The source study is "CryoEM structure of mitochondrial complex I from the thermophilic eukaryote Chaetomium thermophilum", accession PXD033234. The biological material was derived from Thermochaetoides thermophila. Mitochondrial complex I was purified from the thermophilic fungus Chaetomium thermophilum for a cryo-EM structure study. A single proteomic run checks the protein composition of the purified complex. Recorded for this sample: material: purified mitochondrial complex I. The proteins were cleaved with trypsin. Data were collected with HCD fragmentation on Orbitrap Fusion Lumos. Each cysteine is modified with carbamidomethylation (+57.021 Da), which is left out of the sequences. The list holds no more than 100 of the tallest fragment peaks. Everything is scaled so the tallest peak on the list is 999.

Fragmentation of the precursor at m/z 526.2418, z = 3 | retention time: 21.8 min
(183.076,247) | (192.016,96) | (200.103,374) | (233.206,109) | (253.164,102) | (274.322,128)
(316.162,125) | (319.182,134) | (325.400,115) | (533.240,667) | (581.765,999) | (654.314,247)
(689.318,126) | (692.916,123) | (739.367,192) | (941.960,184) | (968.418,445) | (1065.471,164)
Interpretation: AQAGSPPPGCPMHNR
Match probability: 0.90
Calculated mass: 1575.7035 Da
Error: +0.1 ppm
Order not fixed by the main ion series: A1-Q2, A3-S5, P8-C10, P11-R15
Peak identities: y10²⁺ at 581.765, y9²⁺ at 533.240, y8 at 968.418, b2 at 200.103, y5 at 654.314, b2-NH3 at 183.076, y9 at 1065.471